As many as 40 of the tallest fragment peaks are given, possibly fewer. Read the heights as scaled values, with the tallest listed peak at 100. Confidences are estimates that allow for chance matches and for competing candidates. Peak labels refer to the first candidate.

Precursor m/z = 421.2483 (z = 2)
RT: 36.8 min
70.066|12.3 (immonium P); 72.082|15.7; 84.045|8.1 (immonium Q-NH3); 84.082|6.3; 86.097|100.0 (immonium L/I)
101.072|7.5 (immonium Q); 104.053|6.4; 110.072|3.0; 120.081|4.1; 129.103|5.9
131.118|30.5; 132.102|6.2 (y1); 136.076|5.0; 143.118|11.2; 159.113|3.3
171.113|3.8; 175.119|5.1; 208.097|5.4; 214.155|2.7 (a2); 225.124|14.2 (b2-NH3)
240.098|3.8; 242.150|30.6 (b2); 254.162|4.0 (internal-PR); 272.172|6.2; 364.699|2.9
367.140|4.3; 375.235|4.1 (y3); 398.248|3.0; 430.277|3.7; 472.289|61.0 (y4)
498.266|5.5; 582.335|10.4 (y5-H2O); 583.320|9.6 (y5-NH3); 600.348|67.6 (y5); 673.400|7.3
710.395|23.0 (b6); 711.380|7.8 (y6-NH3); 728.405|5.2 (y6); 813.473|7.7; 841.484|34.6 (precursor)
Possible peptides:
- LQQPRSL	strong
Calculated monoisotopic mass: 840.4818 Da
Precursor error: +0.4 ppm
Precursor neutral mass: 840.482 Da

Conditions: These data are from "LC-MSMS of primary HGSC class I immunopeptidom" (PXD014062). The sample was sourced from Homo sapiens. Experimental condition: material: ovarian tumor tissue; clinical group: high-grade serous ovarian carcinoma; extract: MHC class I immunoprecipitated peptides (W6/32). Note that the peptides were measured with no protease digestion. The data come from Q Exactive HF.